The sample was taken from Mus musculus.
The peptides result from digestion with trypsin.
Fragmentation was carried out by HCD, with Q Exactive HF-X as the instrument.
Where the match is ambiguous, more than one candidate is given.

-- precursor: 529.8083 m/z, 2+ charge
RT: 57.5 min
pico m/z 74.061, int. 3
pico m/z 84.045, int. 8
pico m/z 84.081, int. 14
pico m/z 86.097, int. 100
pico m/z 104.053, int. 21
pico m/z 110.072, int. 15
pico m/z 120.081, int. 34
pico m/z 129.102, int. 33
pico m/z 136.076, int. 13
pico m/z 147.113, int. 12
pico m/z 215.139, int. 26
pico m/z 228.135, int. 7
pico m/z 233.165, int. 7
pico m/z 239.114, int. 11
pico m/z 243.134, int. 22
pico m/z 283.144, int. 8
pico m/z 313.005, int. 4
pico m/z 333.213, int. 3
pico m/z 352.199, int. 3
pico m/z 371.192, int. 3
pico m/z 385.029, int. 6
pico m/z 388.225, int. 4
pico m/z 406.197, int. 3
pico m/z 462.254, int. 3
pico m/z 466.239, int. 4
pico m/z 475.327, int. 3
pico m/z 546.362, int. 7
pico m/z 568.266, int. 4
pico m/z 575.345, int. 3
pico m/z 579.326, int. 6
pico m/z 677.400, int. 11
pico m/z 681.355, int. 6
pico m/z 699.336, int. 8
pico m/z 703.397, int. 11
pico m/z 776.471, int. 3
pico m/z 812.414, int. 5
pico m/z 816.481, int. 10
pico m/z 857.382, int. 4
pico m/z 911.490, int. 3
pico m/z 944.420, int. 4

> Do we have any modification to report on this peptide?
The answer is no.

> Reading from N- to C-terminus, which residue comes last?
K, lysine.

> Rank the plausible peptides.
LEIGALEVSK (confident, 99%)

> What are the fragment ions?
147.113 = y1, 333.213 = y3, 462.254 = y4, 575.345 = y5, 703.397 = y7, 352.199 = y7 2+, 816.481 = y8, 243.134 = b2, 129.102 = y1-H2O, 215.139 = a2, 371.192 = EIGA internal, 84.045 = Imm-E-H2O, 84.081 = Imm-K-NH3, 86.097 = Imm-L/I

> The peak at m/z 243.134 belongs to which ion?
m/z 243.134 is assigned as b2, that is, the first 2 residues (LE), charge 1+.

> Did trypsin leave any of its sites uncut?
None.